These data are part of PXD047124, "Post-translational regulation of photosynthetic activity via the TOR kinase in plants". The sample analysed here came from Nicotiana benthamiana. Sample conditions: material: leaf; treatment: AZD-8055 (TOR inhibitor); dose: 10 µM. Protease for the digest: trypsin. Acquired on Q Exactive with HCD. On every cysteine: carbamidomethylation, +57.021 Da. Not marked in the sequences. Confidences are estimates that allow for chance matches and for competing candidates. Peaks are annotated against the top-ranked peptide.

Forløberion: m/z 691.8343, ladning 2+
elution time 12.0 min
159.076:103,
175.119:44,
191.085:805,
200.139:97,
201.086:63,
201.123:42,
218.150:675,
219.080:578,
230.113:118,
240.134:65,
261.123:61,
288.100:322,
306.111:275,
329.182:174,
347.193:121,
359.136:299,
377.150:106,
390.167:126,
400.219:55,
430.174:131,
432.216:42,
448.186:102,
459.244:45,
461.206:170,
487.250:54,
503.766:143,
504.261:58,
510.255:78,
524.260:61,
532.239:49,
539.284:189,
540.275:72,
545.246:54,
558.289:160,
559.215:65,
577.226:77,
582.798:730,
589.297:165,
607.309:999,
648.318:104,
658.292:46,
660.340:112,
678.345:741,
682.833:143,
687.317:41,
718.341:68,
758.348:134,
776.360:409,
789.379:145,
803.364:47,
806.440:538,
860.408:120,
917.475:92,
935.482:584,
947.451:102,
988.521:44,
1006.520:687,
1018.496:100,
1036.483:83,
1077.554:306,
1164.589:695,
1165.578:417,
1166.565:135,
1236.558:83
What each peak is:
218.150  y2
347.193  y3
510.255  y4
607.309  y5
678.345  y6
806.440  y7
935.482  y8
1006.520  y9
503.766  y9(2+)
1077.554  y10
539.284  y10(2+)
1164.589  y11
582.798  y11(2+)
648.318  y12(2+)
219.080  b2
306.111  b3
377.150  b4
448.186  b5
577.226  b6
776.360  b8
1036.483  b10
1236.558  b12
200.139  y2-H2O
201.123  y2-NH3
329.182  y3-H2O
589.297  y5-H2O
660.340  y6-H2O
917.475  y8-H2O
459.244  y8-H2O(2+)
288.100  b3-H2O
359.136  b4-H2O
430.174  b5-H2O
559.215  b6-H2O
687.317  b7-H2O
758.348  b8-H2O
191.085  a2
682.833  precursor-H2O(2+)
159.076  internal SA
201.086  internal AE
230.113  internal SAA
261.123  internal PY
390.167  internal PYE
400.219  internal AAEK
461.206  internal APYE
Top candidate: SMSAAEKAPYEAK [very high, 99%]
Modifications: none | Formula: C59H95N15O21S | Theoretical neutral mass: 1381.6548 Da | Precursor mass error: -0.5 ppm | Cleavages seen: 12 of 12 | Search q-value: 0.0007 | Observed mass: 1381.654 Da